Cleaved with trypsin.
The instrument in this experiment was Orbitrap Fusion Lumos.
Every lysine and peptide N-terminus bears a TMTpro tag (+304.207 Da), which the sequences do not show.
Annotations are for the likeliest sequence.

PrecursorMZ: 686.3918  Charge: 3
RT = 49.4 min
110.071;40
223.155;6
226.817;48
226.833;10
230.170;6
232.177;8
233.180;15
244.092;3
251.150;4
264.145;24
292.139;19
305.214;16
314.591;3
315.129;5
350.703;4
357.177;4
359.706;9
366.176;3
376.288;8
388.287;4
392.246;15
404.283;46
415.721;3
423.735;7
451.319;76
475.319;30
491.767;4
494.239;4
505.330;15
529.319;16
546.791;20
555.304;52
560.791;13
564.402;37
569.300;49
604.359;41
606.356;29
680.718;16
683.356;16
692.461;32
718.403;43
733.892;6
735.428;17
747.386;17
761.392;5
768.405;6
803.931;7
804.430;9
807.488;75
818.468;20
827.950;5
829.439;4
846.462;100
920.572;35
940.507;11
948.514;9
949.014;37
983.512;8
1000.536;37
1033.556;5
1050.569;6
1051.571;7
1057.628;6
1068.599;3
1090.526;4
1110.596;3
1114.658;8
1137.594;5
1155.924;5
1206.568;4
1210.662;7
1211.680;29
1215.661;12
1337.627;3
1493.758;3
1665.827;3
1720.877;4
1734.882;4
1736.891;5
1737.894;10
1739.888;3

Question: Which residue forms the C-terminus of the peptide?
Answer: Lysine (K)

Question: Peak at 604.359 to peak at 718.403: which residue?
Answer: The residue matching the gap of 114.044 is asparagine (N), residue mass 114.043.

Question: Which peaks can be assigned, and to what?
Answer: 451.319 [y1 +K], 564.402 [y2 +I], 692.461 [y3 +Q], 807.488 [y4 +D], 920.572 [y5 +I], 1057.628 [y6 +H], 529.319 [y6²⁺], 1114.658 [y7 +G], 606.356 [y8²⁺ +P], 404.283 [b1 +V], 475.319 [b2 +A], 604.359 [b3 +E], 718.403 [b4 +N], 846.462 [b5 +Q], 1000.536 [b7 +PG], 1137.594 [b8 +H], 569.300 [b8²⁺], 683.356 [b10²⁺ +ID], 1493.758 [b11 +Q], 747.386 [b11²⁺], 803.931 [b12²⁺ +I], 829.439 [b5-NH3], 983.512 [b7-NH3], 560.791 [b8-NH3²⁺], 376.288 [a1], 818.468 [a5], 680.718 [precursor-NH3³⁺], 223.155 [internal HI-CO], 244.092 [internal EN], 251.150 [internal HI], 292.139 [internal PGH], 315.129 [internal AEN], 357.177 [internal IDQ], 366.176 [internal HID], 110.071 [imm(H)], 305.214 [intact tag], 804.430 [b12²⁺+i]

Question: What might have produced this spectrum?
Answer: VAENQPGHIDQIK
Estimated confidence: confident, 99%

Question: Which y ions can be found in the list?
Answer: y1, y2, y3, y4, y5, y6, y7 and y8.

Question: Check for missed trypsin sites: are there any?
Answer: Zero.